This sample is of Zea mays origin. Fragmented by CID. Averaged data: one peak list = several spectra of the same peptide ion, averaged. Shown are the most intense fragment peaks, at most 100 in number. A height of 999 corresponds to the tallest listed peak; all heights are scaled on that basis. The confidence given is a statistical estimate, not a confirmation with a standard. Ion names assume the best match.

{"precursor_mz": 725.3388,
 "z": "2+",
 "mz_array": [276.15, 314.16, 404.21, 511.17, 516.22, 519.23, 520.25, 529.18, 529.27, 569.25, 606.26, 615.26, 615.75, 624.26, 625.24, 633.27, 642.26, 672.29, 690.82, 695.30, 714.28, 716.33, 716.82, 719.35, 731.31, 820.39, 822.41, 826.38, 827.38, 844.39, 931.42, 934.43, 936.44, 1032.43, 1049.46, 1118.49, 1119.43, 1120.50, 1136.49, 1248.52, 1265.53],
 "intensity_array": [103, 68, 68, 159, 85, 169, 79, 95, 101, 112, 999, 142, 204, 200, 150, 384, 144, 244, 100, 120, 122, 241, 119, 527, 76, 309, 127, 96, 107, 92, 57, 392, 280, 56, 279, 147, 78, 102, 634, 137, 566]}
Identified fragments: 276.15 y(2) | 404.21 y(3) | 519.23 y(4) | 606.26 y(5) | 719.35 y(6) | 820.39 y(7) | 934.43 y(8) | 1049.46 y(9) | 1136.49 y(10) | 1265.53 y(11) | 633.27 y(11)^2 | 314.16 b(3) | 516.22 b(5) | 731.31 b(7) | 844.39 b(8) | 931.42 b(9) | 1032.43 y(9)-17 | 1118.49 y(10)-18 | 1248.52 y(11)-17 | 624.26 y(11)-18^2 | 714.28 b(7)-17 | 826.38 b(8)-18 | 827.38 b(8)-17 | 716.33 p-18^2 | 716.82 p-17^2
Assignment: AIESDNTLSDQEK (prob. 0.99)
Monoisotopic mass: 1448.6631 Da; Share of listed intensity explained: 73%; Bonds covered: 10 of 12